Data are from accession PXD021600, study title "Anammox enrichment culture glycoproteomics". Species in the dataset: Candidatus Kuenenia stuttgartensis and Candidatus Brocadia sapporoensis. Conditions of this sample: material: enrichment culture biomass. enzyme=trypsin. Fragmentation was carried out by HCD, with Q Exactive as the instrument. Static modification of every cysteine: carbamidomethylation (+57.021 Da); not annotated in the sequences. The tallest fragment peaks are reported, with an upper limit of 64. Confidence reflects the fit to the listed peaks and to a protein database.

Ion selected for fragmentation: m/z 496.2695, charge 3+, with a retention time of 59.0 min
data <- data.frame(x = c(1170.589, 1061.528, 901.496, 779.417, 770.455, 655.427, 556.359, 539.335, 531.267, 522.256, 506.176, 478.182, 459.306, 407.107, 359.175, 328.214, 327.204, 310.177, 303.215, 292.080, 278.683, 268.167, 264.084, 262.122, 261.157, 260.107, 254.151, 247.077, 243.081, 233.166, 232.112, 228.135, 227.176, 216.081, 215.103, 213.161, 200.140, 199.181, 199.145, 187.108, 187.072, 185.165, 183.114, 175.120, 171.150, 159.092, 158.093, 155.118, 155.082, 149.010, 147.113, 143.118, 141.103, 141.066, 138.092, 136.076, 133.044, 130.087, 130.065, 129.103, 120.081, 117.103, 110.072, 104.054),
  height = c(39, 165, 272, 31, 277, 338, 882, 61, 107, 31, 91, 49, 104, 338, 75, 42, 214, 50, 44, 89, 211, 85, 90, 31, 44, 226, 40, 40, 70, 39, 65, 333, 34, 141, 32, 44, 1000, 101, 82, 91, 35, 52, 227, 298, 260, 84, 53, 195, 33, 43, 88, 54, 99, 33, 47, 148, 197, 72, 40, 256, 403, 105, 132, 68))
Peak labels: 175.120: y1 +R | 303.215: y2 +K | 459.306: y4 +GV | 556.359: y5 +P | 278.683: y5++ | 655.427: y6 +V | 328.214: y6++ | 770.455: y7 +D | 901.496: y8 +M | 1061.528: y9 +C | 531.267: y9++ | 228.135: b2 +NL | 327.204: b3 +V | 158.093: y1-NH3 | 539.335: y5-NH3 | 310.177: b3-NH3 | 200.140: a2 | 155.082: internal PG | 171.150: internal VV-CO | 185.165: internal LV-CO | 187.108: internal DV-CO | 199.145: internal VV | 213.161: internal LV | 215.103: internal DV | 232.112: internal VC-CO | 247.077: internal MD | 254.151: internal VPG | 260.107: internal VC | 264.084: internal CM-CO | 292.080: internal CM | 359.175: internal VVC | 407.107: internal CMD | 506.176: internal VCMD | 104.054: imm M | 133.044: imm C(cam)
Candidate: NLVVCMDVPGVKR
Confidence in the match: 99%
Alternative assignments: none
Precursor mass error: +4.8 ppm
Explained intensity: 70%
Backbone bonds with an ion: 10 of 12
Source protein: Putative first small heat shock protein (Hsp1, Q1Q6Q2)
Neutral mass: 1485.787 Da
Order taken from the database: N1-L2, G10-V11